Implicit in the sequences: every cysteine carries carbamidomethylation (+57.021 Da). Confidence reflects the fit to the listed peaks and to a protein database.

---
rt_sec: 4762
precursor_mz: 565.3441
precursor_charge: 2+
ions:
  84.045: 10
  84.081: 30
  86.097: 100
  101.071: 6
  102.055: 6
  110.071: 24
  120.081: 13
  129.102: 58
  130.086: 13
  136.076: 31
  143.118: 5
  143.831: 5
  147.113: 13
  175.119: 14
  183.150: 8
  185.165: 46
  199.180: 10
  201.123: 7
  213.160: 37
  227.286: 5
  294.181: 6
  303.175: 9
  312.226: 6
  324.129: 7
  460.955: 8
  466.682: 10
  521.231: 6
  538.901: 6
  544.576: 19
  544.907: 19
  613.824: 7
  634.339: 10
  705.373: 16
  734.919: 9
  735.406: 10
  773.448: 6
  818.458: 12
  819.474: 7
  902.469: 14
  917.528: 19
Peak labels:
147.113	y1 +K
634.339	y6
705.373	y7 +A
818.458	y8 +I
917.528	y9 +V
213.160	b2 +VI
312.226	b3 +V
129.102	y1-H2O
130.086	y1-NH3
185.165	a2
201.123	int(LS)
84.045	imm E-H2O
84.081	imm K-NH3
86.097	imm L/I
102.055	imm E
Best hit: VIVIAGETLSK
How sure: confident
Formula: C51H92N12O16
Calculated monoisotopic mass: 1128.6754 Da
Error: -1.6 ppm
Explained intensity: 59%
Bonds covered: 5 of 10
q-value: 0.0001
Protein: Beta-ketoacyl-[acyl-carrier-protein] synthase III (fabH, A0ABN3Z6N6)
Precursor neutral mass: 1128.674 Da
Residues the ladder does not order: V1-I2, G6-S10

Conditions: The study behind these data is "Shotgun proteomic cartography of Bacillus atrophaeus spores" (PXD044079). This one is from Bacillus atrophaeus ATCC 9372. Recorded for this sample: strain: ATCC 9372; material: spores; extract: SDS-PAGE single band, trypsin digest. Cleaved with trypsin. MS instrument: Q Exactive HF.